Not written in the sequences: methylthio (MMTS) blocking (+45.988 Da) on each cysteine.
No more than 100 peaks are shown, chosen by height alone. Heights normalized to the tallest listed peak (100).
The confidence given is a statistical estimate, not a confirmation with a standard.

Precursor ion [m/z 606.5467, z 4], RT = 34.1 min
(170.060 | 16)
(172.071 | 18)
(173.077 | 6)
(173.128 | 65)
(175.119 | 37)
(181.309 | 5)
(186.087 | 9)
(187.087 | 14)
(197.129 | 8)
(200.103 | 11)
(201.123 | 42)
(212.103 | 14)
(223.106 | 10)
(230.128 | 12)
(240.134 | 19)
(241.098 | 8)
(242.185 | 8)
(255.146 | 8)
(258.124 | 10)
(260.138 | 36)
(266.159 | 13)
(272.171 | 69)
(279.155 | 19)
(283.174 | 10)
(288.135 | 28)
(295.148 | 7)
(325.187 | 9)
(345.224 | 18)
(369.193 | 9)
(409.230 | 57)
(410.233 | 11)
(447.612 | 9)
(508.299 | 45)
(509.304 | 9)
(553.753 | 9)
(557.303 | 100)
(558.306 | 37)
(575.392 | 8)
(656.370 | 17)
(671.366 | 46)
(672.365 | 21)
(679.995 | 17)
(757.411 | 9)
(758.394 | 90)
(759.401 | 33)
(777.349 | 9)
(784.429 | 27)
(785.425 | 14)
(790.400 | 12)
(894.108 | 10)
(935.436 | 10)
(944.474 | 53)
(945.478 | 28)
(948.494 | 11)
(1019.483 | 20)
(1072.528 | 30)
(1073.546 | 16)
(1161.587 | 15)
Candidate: VTWAQEEHKNQGAWSYVHPR, 99%
Mods: none | Formula: C109H155N33O31 | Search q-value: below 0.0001 | Measured neutral mass: 2422.158 Da
Fragment annotation: 173.128: a2 | 175.119: y1 | 186.087: int(QG) | 200.103: int(AQ) | 201.123: b2 | 230.128: int(WA-CO) | 255.146: y2-NH3 | 258.124: int(WA) | 260.138: int(TW-CO) | 266.159: int(HK) | 272.171: y2 | 288.135: int(TW) | 369.193: b3-H2O | 409.230: y3 | 410.233: y3 iso1 | 508.299: y4 | 509.304: y4 iso1 | 671.366: y5 | 672.365: y5 iso1 | 758.394: y6 | 759.401: y6 iso1 | 790.400: y13++ | 944.474: y7 | 945.478: y7 iso1 | 1072.528: y9

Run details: Material from Diaphorina citri was analysed. The study compares protein profiles of blue and non-blue (gray and yellow) color morphs of the Asian citrus psyllid, which differ in flight capacity and in how efficiently they transmit the Huanglongbing-associated bacterium. It also asks how infection with that bacterium changes the abundance of immunity-related proteins in each morph. Peptides were generated by digestion with trypsin. Tandem mass spectra were obtained on Q Exactive.